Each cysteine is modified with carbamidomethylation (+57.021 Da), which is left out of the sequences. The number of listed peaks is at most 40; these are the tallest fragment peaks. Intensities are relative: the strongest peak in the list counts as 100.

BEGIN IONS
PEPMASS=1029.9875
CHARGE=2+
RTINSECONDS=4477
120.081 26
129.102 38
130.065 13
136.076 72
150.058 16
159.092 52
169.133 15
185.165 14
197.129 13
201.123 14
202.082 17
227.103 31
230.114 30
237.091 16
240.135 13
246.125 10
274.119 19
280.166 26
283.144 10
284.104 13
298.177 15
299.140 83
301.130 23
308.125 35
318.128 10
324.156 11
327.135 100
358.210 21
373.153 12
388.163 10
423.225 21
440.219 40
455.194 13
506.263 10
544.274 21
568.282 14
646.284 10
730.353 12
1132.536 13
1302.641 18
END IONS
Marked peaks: y2 (230.114); y3 (358.210); y5 (544.274); y6 (730.353); y10 (1132.536); y12 (1302.641); b2 (327.135); b3 (440.219); a2 (299.140); int(IS) (201.123); int(MW) (318.128); int(WGE) (373.153); immonium Y (136.076); immonium W (159.092)
Candidate: YYLMWGISSDLWGEKPN [99%]
Mods: none
Formula: C97H135N21O27S
Matched intensity: 52%
Bond coverage: 8 of 16
Taxon: Zalophus californianus
Precursor neutral mass: 2057.960 Da

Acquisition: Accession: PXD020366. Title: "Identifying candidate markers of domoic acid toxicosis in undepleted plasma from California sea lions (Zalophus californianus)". Taxon: Zalophus californianus. Sample details: material: plasma, undepleted. Protease: trypsin. MS/MS acquired on Orbitrap Fusion Lumos.